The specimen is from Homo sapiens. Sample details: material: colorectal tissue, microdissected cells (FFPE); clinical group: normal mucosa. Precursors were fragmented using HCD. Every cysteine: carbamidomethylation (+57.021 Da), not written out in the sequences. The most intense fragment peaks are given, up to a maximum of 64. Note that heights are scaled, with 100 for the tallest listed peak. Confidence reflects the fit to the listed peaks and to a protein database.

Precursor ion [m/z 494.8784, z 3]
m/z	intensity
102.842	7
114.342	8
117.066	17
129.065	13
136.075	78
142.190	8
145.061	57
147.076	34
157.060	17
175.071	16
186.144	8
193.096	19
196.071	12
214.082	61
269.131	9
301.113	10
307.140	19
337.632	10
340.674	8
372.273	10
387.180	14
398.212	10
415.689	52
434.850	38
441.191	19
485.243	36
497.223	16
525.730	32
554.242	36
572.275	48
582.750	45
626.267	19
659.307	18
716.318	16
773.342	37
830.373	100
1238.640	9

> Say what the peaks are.
398.21,y4
485.24,y5
572.28,y6
659.31,y7
773.34,y9
387.18,y9++
830.37,y10
415.69,y10++
497.22,y11++
525.73,y12++
554.24,y13++
582.75,y14++
626.27,y15++
145.06,b2
214.08,b3-H2O
301.11,b4-H2O
117.07,a2
147.08,internal-SS-CO
157.06,internal-SS-H2O
175.07,internal-SS
136.08,Imm-Y

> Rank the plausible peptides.
GSSSGGGYGGGSSSGGHK
Confidence: very strong

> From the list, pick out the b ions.
b2.